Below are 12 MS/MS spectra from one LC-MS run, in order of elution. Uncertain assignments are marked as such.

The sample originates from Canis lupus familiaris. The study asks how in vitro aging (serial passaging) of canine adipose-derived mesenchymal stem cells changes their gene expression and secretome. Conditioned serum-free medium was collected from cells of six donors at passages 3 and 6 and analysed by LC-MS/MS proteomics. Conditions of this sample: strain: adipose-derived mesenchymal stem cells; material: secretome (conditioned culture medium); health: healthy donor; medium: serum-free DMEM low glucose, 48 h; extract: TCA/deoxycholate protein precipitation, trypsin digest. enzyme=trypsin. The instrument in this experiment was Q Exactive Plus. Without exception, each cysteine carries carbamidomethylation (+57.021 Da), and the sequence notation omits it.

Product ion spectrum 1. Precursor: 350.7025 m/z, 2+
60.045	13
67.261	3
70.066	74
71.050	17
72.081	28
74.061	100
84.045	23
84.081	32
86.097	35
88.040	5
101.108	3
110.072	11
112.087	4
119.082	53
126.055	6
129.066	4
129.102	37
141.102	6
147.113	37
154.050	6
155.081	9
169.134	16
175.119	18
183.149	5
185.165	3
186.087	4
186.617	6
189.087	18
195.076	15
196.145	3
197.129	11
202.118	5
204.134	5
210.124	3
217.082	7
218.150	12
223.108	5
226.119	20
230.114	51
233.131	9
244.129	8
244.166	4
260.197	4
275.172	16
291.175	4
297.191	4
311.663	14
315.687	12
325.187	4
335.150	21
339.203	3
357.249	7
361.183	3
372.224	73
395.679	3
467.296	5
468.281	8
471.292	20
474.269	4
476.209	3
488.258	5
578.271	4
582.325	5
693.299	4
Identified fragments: 70.066 = immonium P, 72.081 = immonium V, 74.061 = a1+, 84.045 = immonium Q-NH3, 84.081 = immonium K-NH3, 101.108 = immonium K, 129.066 = int GA, 129.102 = y1-H2O+, 147.113 = y1+, 155.081 = int PG, 169.134 = int VP-CO, 186.617 = y4++, 197.129 = int VP, 202.118 = a2+, 218.150 = y2+, 226.119 = int PGA, 230.114 = b2+, 275.172 = y3+, 325.187 = int QVP, 372.224 = y4+, 471.292 = y5+, 582.325 = y6-NH3+
Peptide call: TQVPGAK - near certain, 98%
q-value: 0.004
Species: Canis lupus
Neutral mass: 699.390 Da

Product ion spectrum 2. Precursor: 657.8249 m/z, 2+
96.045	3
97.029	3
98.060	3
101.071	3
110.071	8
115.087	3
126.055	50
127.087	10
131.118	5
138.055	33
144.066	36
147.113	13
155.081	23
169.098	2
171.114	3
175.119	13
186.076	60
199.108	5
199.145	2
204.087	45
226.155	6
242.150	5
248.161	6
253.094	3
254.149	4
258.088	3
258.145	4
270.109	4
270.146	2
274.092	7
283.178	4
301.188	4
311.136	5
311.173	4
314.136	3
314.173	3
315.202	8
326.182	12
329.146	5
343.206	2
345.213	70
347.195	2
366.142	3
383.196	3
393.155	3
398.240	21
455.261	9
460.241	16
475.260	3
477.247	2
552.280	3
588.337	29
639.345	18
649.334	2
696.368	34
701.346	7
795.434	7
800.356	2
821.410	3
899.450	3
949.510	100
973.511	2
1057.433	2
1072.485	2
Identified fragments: no ion series assigned
Peptide call: no confident match
Neutral mass: 1313.635 Da

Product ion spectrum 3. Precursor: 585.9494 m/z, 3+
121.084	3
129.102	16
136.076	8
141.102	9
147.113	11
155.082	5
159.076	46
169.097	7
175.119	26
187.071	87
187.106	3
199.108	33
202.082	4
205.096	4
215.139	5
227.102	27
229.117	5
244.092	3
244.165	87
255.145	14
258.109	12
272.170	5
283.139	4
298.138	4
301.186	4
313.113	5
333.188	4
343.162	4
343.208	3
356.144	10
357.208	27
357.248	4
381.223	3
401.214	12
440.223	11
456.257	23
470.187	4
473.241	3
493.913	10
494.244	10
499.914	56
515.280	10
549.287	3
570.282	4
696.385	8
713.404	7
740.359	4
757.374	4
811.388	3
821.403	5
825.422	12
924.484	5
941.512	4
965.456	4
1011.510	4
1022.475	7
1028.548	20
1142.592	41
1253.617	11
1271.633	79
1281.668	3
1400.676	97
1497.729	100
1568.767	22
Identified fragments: 141.102 = int AP-CO, 159.076 = a2+, 169.097 = int AP, 175.119 = y1+, 187.071 = b2+, 187.106 = int SV, 199.108 = int PE-CO, 202.082 = int NS, 227.102 = int PE, 229.117 = int VE, 244.092 = int EN, 255.145 = y2-NH3+, 258.109 = b3+, 272.170 = y2+, 298.138 = int EAP, 356.144 = int PEE, 357.208 = y6++, 456.257 = y4+, 470.187 = int PEEN, 499.914 = y13+++, 696.385 = y6-NH3+, 713.404 = y6+, 740.359 = y13-H2O++, 825.422 = y7-NH3+, 924.484 = y8-NH3+, 941.512 = y8+, 1028.548 = y9+, 1142.592 = y10+, 1253.617 = y11-H2O+, 1271.633 = y11+, 1400.676 = y12+, 1497.729 = y13+, 1568.767 = y14+
Peptide call: GEAPEENSVETRPSPR as its M+1 isotope - near certain, 99%
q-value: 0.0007
Neutral mass: 1754.826 Da (M+1 peak)

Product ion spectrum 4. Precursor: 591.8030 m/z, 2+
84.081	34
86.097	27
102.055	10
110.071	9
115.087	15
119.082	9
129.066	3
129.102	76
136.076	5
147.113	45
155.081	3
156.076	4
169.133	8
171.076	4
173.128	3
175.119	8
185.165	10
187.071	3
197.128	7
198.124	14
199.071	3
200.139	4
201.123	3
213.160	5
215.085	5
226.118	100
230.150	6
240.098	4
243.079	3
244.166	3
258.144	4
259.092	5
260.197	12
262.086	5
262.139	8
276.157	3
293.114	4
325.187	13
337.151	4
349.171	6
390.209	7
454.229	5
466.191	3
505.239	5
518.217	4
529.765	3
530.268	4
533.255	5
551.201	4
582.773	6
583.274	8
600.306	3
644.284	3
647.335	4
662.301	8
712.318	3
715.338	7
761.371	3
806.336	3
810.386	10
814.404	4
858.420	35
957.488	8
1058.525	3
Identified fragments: 84.081 = immonium K-NH3, 102.055 = immonium E, 129.102 = y1-H2O+, 147.113 = y1+, 198.124 = a2+, 226.118 = b2+, 258.144 = y2-H2O+, 276.157 = y2+, 325.187 = b3+, 454.229 = int PVEQ, 533.255 = y4+, 583.274 = int PVEQE, 644.284 = y5-H2O+, 662.301 = y5+, 712.318 = int PVEQEE, 761.371 = y6+, 858.420 = y7+, 957.488 = y8+
Peptide call: PQVPVEQEEK - near certain, 99%
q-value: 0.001
Neutral mass: 1181.591 Da

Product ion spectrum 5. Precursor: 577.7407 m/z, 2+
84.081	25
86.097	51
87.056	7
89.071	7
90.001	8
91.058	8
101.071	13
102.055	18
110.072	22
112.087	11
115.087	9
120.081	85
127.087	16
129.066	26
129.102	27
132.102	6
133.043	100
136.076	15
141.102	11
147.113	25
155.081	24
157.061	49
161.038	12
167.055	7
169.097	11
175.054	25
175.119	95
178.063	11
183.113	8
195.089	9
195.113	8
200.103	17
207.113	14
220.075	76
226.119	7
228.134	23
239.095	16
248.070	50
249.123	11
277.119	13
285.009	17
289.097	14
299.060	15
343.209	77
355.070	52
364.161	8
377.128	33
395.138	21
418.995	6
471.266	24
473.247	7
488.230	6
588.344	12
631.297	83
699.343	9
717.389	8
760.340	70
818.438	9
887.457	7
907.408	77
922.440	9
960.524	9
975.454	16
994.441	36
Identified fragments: 101.071 = immonium Q, 102.055 = immonium E, 112.087 = immonium R-NH3, 120.081 = immonium F, 133.043 = a1+, 141.102 = int PA-CO, 169.097 = int PA, 175.119 = y1+, 220.075 = a2+, 226.119 = int QP, 248.070 = b2+, 249.123 = int FE-CO, 277.119 = int FE, 289.097 = int CQ, 343.209 = y3+, 377.128 = b3-H2O+, 395.138 = b3+, 471.266 = y4+, 631.297 = y5+, 760.340 = y6+, 907.408 = y7+, 994.441 = y8+
Peptide call: CSFECQPAR - near certain, 99%
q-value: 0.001
Species: Canis lupus
Neutral mass: 1153.467 Da

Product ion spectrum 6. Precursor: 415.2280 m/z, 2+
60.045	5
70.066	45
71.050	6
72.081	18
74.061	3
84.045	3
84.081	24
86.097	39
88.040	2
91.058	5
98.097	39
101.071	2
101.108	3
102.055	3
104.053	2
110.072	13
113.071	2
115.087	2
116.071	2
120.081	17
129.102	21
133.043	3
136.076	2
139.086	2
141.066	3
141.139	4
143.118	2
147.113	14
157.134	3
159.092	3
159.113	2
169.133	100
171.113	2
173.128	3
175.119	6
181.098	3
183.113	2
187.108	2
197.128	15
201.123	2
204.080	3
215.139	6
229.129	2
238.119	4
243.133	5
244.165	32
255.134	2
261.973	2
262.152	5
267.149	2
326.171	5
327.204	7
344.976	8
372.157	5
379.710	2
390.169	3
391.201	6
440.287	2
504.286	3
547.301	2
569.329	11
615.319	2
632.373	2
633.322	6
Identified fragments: 70.066 = immonium P, 72.081 = immonium V, 84.045 = immonium E-H2O, 84.081 = immonium K-NH3, 86.097 = immonium L/I, 101.108 = immonium K, 102.055 = immonium E, 104.053 = immonium M, 129.102 = y1-H2O+, 147.113 = y1+, 169.133 = a2+, 197.128 = b2+, 215.139 = int EI-CO, 243.133 = int EI, 244.165 = y2+, 326.171 = b3+, 327.204 = y3-CH4SO+, 372.157 = int EIM(ox)-H2O, 390.169 = int EIM(ox), 391.201 = y3+, 440.287 = y4-CH4SO+, 504.286 = y4+, 569.329 = y5-CH4SO+, 615.319 = y5-H2O+, 633.322 = y5+
Peptide call: (+26)-AVEIM(ox)PK - likely, 80%
Neutral mass: 828.441 Da

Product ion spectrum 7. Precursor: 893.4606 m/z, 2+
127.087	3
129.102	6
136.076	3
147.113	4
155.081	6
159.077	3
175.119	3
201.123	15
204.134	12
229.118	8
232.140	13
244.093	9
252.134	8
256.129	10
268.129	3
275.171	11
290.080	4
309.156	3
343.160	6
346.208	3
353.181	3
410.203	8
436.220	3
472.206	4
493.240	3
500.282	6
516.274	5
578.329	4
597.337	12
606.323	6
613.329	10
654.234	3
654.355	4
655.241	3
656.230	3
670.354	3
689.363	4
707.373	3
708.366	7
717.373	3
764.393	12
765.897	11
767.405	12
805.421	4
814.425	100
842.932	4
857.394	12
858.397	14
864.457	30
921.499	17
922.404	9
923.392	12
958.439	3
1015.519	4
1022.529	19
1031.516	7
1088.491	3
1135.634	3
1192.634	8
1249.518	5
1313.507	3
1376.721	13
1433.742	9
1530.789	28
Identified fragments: 127.087 = int GP-CO, 129.102 = y1-H2O+, 147.113 = y1+, 155.081 = int GP, 159.077 = b2+, 204.134 = y2+, 252.134 = int GPP, 256.129 = b3+, 268.129 = int GPP(ox), 275.171 = y3+, 309.156 = int GPPG, 346.208 = y4+, 353.181 = b4+, 410.203 = b5+, 436.220 = int PPGPS, 493.240 = int PPGPSG, 500.282 = y6+, 597.337 = y7+, 654.355 = y8+, 708.366 = y17-H2O++, 717.373 = y17++, 764.393 = b9+, 765.897 = y18++, 767.405 = y9+, 805.421 = y19-H2O++, 814.425 = y19++, 842.932 = y20++, 864.457 = y10+, 1022.529 = y12+, 1192.634 = y14+, 1376.721 = y16+, 1433.742 = y17+, 1530.789 = y18+
Peptide call: TGPPGPSGITGPP(ox)GPPGAAGK - toss-up, 45%; alternatively TGPPGPSGITGPPGPP(ox)GAAGK - long shot, 25%
Neutral mass: 1784.907 Da

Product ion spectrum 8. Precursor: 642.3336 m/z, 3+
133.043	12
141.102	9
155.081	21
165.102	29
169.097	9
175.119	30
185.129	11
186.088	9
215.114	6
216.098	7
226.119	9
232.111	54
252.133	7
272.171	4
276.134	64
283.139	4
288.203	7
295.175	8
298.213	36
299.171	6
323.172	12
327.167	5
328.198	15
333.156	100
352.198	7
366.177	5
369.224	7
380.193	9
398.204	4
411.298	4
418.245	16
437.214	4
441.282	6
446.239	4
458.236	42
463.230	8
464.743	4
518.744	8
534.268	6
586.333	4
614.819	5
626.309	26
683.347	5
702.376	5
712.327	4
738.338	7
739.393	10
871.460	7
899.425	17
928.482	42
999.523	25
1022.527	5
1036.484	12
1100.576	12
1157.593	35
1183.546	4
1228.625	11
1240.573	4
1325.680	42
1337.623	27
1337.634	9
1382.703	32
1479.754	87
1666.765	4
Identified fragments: 141.102 = int PA-CO, 155.081 = int PG, 169.097 = int PA, 175.119 = y1+, 186.088 = int QG, 226.119 = int GPA, 252.133 = int PGP, 276.134 = b2+, 283.139 = int GPAG, 299.171 = int QGL, 323.172 = int PGPA, 327.167 = int PAGT, 333.156 = b3+, 380.193 = int PGPAG, 398.204 = int PAGTA, 418.245 = a4+, 446.239 = b4+, 458.236 = y4+, 464.743 = y9++, 586.333 = y5+, 614.819 = y13++, 683.347 = y15-NH3++, 871.460 = y8+, 928.482 = y9+, 999.523 = y10+, 1100.576 = y11+, 1157.593 = y12+, 1228.625 = y13+, 1325.680 = y14+, 1382.703 = y15+, 1479.754 = y16+
Peptide call: FQGLPGPAGTAGEVGKPGER - near certain, 99%
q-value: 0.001
Species: Canis lupus
Neutral mass: 1923.979 Da

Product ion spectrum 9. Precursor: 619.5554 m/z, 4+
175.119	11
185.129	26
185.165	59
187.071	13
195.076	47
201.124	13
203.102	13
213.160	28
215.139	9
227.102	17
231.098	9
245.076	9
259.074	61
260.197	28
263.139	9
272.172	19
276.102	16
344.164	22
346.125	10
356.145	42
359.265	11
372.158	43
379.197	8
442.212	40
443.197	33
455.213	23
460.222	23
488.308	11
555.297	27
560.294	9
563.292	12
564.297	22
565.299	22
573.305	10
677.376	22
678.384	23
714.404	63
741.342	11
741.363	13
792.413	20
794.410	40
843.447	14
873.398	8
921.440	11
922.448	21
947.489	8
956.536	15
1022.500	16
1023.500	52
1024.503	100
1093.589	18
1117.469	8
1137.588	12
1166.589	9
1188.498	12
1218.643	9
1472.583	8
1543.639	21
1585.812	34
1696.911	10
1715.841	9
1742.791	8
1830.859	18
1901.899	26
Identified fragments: 259.074 = b2-NH3+, 260.197 = y2+, 276.102 = b2+, 356.145 = int EPE, 359.265 = y3+, 372.158 = b3-NH3+, 442.212 = b4-H2O+, 443.197 = b4-NH3+, 455.213 = int PEEV, 460.222 = b4+, 488.308 = y4+, 555.297 = b5-H2O+, 573.305 = b5+, 714.404 = y6+, 741.363 = b7-H2O+, 843.447 = y7+, 956.536 = y8+, 1093.589 = y9+, 1715.841 = y14+, 1742.791 = b15-H2O+, 1830.859 = y15+, 1901.899 = y16+
Peptide call: QM(ox)IAIADENQNHHLEPEEVLK as its M+1 isotope - near certain, 99%
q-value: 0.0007
Neutral mass: 2474.192 Da (M+1 peak)

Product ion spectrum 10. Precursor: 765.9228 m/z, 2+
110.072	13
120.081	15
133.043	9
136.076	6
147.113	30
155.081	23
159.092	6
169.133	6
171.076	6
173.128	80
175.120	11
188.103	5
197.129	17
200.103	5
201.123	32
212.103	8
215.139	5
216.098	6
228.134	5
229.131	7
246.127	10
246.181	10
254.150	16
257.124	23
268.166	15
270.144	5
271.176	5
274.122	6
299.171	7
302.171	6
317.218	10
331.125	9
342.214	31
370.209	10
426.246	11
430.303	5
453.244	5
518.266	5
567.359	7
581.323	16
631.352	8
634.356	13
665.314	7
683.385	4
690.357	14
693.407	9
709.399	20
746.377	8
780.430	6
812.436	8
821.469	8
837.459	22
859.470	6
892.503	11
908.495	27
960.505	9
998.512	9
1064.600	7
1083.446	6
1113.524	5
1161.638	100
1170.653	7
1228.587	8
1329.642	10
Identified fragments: 175.120 = y1+, 200.103 = b3+, 228.134 = int GVA, 229.131 = a4+, 254.150 = int PGV, 257.124 = b4+, 268.166 = int GLP, 299.171 = int VAGA, 342.214 = a5+, 370.209 = b5+, 426.246 = y4+, 453.244 = int PGVAGA, 581.323 = y13++, 709.399 = y7+, 780.430 = y8+, 837.459 = y9+, 908.495 = y10+, 1161.638 = y13+
Peptide call: GAAGLPGVAGAP(ox)GLPGPR - likely, 70%
Neutral mass: 1529.831 Da

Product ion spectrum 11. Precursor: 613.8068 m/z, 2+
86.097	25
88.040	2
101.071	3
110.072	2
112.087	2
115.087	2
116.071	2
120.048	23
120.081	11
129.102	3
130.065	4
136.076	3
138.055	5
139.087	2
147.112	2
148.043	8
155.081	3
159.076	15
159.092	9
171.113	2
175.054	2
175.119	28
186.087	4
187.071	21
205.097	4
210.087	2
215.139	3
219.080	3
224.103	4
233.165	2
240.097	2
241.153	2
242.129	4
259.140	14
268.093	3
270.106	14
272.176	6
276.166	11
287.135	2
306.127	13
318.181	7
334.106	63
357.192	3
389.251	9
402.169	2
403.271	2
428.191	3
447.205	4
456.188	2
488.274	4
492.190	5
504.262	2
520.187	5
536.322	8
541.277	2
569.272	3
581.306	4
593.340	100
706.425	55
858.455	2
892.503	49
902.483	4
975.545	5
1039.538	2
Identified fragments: 86.097 = immonium L/I, 88.040 = a1+, 112.087 = immonium R-NH3, 120.081 = immonium F, 159.076 = a2+, 159.092 = immonium W, 171.113 = int IG, 175.119 = y1+, 187.071 = b2+, 205.097 = int GF, 215.139 = int IT, 219.080 = int AM(ox), 259.140 = y2-NH3+, 270.106 = b3-CH4SO+, 276.166 = y2+, 318.181 = int IGF, 334.106 = b3+, 357.192 = int WIG, 389.251 = y3+, 447.205 = int M(ox)WI, 456.188 = b4-CH4SO+, 492.190 = a4+, 504.262 = int WIGF, 520.187 = b4+, 536.322 = y4+, 569.272 = b5-CH4SO+, 581.306 = prec-CH4SO++, 593.340 = y5+, 706.425 = y6+, 892.503 = y7+, 975.545 = y8-CH4SO+, 1039.538 = y8+
Peptide call: DAM(ox)WIGFITR as its M+1 isotope - near certain, 99%
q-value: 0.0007
Species: Canis lupus
Neutral mass: 1225.599 Da (M+1 peak)

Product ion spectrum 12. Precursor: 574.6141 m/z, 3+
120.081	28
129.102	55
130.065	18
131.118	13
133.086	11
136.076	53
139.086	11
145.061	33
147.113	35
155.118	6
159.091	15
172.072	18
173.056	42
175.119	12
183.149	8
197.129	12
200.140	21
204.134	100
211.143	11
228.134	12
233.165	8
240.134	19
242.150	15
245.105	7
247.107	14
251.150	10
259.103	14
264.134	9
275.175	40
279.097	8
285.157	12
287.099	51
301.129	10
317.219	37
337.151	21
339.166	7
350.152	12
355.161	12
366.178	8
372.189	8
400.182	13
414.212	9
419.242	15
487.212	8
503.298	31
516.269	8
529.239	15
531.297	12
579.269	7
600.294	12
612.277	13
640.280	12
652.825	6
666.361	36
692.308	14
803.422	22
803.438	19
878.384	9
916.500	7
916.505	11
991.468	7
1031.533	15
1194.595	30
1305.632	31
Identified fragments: 129.102 = y1-H2O+, 136.076 = immonium Y, 145.061 = a2+, 147.113 = y1+, 159.091 = immonium W, 172.072 = int GN, 173.056 = b2+, 200.140 = int NL-CO, 204.134 = y2+, 228.134 = int NL, 242.150 = int LQ, 251.150 = int LH, 259.103 = a3+, 279.097 = int YD, 285.157 = int GNL, 287.099 = b3+, 301.129 = int HY, 317.219 = y3+, 350.152 = int YW, 366.178 = int DLH, 372.189 = a4+, 400.182 = b4+, 414.212 = int LHY, 487.212 = int HYW, 503.298 = y4+, 516.269 = y8++, 529.239 = int YDLH, 600.294 = int LHYW, 652.825 = y10-H2O++, 666.361 = y5+, 803.422 = y6+, 916.505 = y7+, 1031.533 = y8+, 1194.595 = y9+, 1305.632 = y10-NH3+
Peptide call: N(deam)GNLQYDLHYWLGK - very likely, 85%; alternatively NGN(deam)LQYDLHYWLGK - long shot, 10%
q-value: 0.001
Species: Canis lupus
Neutral mass: 1720.820 Da